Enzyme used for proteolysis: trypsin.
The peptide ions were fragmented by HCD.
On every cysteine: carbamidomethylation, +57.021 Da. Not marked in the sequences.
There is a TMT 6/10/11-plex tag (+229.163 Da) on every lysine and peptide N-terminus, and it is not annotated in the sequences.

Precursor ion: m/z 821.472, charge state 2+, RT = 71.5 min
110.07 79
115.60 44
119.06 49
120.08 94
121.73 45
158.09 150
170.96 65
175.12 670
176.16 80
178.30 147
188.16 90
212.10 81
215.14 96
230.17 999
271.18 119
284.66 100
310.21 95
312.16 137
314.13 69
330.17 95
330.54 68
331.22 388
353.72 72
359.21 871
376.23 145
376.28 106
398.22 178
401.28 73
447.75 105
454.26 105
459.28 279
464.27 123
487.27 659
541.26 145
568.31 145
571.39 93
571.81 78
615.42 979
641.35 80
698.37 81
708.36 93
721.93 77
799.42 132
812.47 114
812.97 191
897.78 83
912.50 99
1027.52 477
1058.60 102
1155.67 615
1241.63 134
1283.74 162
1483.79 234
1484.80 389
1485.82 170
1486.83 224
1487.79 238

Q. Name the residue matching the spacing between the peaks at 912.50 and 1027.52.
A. A difference of 115.02 is observed; it matches aspartate (D), residue mass 115.03.

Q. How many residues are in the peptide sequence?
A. 13 residues in total.

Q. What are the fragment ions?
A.
ion	m/z
y1 +R	175.12
y3 +LI	401.28
y5 +LT	615.42
y10	1058.60
y11 +P	1155.67
y12 +Q	1283.74
b1 +E	359.21
b2 +Q	487.27
b4 +PG	641.35
b5 +G	698.37
b6 +T	799.42
b7 +L	912.50
b8 +D	1027.52
b10 +LT	1241.63
y1-NH3	158.09
y2-NH3	271.18
a1	331.22
a2	459.28
precursor-H2O^2	812.47
precursor-NH3^2	812.97
internal-PGG	212.10
internal-TL	215.14
internal-TLD-H2O	312.16
internal-TLD	330.17
internal-PGGTLD	541.26
tag ion	230.17

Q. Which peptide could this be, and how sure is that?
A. EQPGGTLDLTLIR (prob. 99%)

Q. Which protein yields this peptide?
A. Transcription intermediary factor 1-beta (Trim28, Q62318, Mus musculus), residues 732 to 744.